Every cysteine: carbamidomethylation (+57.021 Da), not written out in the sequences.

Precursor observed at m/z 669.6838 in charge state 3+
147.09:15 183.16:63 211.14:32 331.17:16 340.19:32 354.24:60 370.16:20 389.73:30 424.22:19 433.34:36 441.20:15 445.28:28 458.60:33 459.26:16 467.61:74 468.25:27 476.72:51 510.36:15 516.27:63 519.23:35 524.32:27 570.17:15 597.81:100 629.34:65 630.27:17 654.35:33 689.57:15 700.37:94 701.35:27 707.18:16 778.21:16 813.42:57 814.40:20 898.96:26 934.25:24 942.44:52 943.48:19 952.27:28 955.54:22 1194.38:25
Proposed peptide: PLEDDHASSIELAIANALK, probability 99%
Mods: none; Elemental formula: C87H143N23O31; Mass error: -1.2 ppm; Matched intensity: 87%; Bonds covered: 16 of 18; Protein match: Protein suppressor of sable (su(sable), P22293); Position in protein: 89-107; Order not fixed by the main ion series: A17-L18
Fragment annotation: 147.09 y1 +K, 331.17 y3 +AL, 445.28 y4 +N, 516.27 y5 +A, 629.34 y6 +I, 700.37 y7 +A, 813.42 y8 +L, 942.44 y9 +E, 898.96 y17 2+, 955.54 y18 2+ +L, 211.14 b2 +PL, 340.19 b3 +E, 570.17 b5 +DD, 707.18 b6 +H, 354.24 b6 2+, 778.21 b7 +A, 389.73 b7 2+, 433.34 b8 2+ +S, 952.27 b9 +S, 476.72 b9 2+, 1194.38 b11 +IE, 597.81 b11 2+, 654.35 b12 2+ +L, 689.57 b13 2+ +A, 934.25 b9-H2O, 467.61 b9-H2O 2+, 524.32 b10-H2O 2+, 183.16 a2, 630.27 y6 13C, 701.35 y7 13C, 814.40 y8 13C, 943.48 y9 13C

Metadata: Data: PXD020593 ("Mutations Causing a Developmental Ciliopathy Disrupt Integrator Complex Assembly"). Species in the dataset: Drosophila melanogaster and Homo sapiens. Sample conditions: strain: S2. Enzymatic digestion was performed using trypsin. Measured on Orbitrap Fusion. Fragments were measured at unit resolution, so match them within 0.5 m/z.